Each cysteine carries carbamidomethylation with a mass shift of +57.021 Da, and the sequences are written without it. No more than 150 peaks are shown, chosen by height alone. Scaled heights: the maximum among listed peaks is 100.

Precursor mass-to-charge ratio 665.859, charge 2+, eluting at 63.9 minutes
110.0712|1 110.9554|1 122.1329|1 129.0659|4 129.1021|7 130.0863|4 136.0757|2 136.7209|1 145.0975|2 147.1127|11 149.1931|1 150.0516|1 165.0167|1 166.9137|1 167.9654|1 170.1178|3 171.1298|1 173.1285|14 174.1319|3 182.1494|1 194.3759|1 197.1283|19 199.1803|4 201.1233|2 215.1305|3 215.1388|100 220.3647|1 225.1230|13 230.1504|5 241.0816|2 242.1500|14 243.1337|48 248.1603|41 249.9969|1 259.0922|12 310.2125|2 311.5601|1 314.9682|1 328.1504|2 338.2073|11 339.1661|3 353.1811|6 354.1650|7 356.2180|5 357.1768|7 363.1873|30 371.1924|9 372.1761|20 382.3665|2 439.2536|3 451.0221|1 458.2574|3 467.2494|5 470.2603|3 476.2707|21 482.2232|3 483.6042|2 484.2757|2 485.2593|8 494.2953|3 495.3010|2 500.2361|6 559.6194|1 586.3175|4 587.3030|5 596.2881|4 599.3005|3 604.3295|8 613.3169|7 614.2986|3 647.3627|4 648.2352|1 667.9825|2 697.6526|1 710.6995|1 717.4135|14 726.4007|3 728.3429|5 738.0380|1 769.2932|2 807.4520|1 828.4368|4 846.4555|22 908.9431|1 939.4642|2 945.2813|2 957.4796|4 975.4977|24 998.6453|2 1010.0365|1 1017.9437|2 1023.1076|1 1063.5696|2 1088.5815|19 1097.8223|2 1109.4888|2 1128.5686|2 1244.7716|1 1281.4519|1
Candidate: EILEELQLN(deam)TK (99%)
Formula: C58H99N13O22 | Observed mass: 1329.703 Da | Residues whose order the peaks leave open: E1-I2
Matched peaks: 129.1021 [y1-H2O], 130.0863 [y1-NH3], 147.1127 [y1], 215.1388 [a2], 225.1230 [b2-H2O], 230.1504 [y2-H2O], 241.0816 [int. EE-H2O], 242.1500 [int. LQ], 243.1337 [b2], 248.1603 [y2], 259.0922 [int. EE], 338.2073 [b3-H2O], 353.1811 [int. ELQ-H2O], 354.1650 [int. LEE-H2O], 356.2180 [b3], 357.1768 [int. QLN(deam)], 363.1873 [y3], 371.1924 [int. ELQ], 372.1761 [int. LEE], 458.2574 [y4-H2O], 467.2494 [b4-H2O], 470.2603 [int. LQLN(deam)], 476.2707 [y4], 484.2757 [int. ELQL], 485.2593 [b4], 500.2361 [int. EELQ], 586.3175 [y5-H2O], 587.3030 [y5-NH3], 596.2881 [b5-H2O], 604.3295 [y5], 614.2986 [b5], 717.4135 [y6], 846.4555 [y7], 957.4796 [y8-H2O], 975.4977 [y8], 1088.5815 [y9]

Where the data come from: The sample was sourced from Homo sapiens. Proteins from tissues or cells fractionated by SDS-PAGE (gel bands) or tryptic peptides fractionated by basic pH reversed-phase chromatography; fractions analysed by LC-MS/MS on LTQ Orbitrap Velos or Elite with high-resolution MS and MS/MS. Experimental condition: clinical group: histologically normal; time: adult; material: retina; extract: basic reversed-phase peptide fractionation; method: basic reversed-phase fractionation, LTQ Orbitrap Elite; fraction: 01. The protease used was trypsin. Method used for fragmentation: HCD.